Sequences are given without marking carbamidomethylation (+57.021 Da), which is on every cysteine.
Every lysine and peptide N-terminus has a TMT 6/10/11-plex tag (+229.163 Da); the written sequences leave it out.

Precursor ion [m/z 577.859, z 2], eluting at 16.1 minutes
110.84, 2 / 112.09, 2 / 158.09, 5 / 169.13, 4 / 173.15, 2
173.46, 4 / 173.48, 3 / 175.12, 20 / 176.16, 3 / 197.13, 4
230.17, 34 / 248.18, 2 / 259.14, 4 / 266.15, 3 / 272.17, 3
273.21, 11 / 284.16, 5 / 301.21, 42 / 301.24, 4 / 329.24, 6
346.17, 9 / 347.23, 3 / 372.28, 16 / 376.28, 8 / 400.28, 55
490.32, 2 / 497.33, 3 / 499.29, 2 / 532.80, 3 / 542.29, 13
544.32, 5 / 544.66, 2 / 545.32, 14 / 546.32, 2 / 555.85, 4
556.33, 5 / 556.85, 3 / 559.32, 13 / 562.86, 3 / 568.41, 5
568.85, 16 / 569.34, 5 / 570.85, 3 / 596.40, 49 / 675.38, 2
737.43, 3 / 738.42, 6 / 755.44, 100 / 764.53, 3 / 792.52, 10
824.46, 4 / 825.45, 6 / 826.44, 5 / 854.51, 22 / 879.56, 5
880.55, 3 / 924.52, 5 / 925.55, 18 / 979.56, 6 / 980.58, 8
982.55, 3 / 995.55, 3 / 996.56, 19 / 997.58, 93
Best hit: AVPVPVSTR [99%]
Modified residues: only the fixed ones
Molecular formula: C49[13C]4H92N13[15N]O14
Bond coverage: 7 of 8
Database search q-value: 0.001
Neutral mass: 1153.703 Da
Annotated peaks:
112.09,imm. R-NH3
158.09,y1-NH3
169.13,internal-VP-CO
175.12,y1
197.13,internal-VP
230.17,whole tag
259.14,y2-NH3
266.15,internal-PVS-H2O
273.21,a1
284.16,internal-PVS
301.21,b1
346.17,y3-NH3
372.28,a2
400.28,b2
497.33,b3
542.29,y5-NH3
559.32,y5
568.85,p-H2O^2+
569.34,p-NH3^2+
596.40,b4
737.43,y7-H2O
738.42,y7-NH3
755.44,y7
792.52,b6
854.51,y8
879.56,b7

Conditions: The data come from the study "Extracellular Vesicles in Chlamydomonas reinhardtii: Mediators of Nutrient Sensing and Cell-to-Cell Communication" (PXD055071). This sample is of Chlamydomonas reinhardtii origin. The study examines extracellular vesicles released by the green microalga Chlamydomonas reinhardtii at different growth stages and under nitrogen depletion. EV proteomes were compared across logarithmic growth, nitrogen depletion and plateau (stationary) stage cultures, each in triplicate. The sample: material: extracellular vesicles from culture medium. The protease used was trypsin. Instrument used: Orbitrap Fusion. Fragmentation used: HCD.